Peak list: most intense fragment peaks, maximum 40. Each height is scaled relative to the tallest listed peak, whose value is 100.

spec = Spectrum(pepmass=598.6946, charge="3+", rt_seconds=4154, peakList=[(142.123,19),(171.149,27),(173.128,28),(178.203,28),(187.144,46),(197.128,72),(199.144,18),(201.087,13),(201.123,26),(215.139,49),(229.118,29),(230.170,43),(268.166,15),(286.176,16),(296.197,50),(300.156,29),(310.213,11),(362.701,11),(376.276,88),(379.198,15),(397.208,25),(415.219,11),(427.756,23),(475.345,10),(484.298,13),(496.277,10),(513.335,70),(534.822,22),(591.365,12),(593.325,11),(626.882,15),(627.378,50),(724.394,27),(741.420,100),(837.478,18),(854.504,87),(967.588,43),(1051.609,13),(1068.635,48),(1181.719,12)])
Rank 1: ITVVEALTLLNNHK[+229.1629]
Confidence: 0.99
Chemical formula: C78[13C]4H141N20[15N]O23; Protein's organism: Mus musculus
Fragment matches: int. VV-CO 171.149, int. TV-CO 173.128, a2 187.144, b2-H2O 197.128, int. VV 199.144, int. EA 201.087, int. TV 201.123, b2 215.139, int. VE 229.118, cleaved tag 230.170, int. ALT-H2O 268.166, int. ALT 286.176, b3-H2O 296.197, int. VEA 300.156, y4-NH3^2 362.701, y1 376.276, int. EALT 415.219, y5^2 427.756, y6^2 484.298, y2 513.335, y7^2 534.822, y8^2 591.365, y9^2 626.882, y3 627.378, y4-NH3 724.394, y4 741.420, y5-NH3 837.478, y5 854.504, y6 967.588, y7-NH3 1051.609, y7 1068.635, y8 1181.719

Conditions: Biological source: Mus musculus. Conditions of this sample: run type: fraction series; material: liver; genotype: Hlcs floxed; time: 24 h fasted; tmt mix: eGFP-injected control and iCre-injected Hlcs liver knockout; fraction: 12. Proteins were proteolysed with trypsin. Data were collected with HCD fragmentation on Orbitrap Fusion Lumos.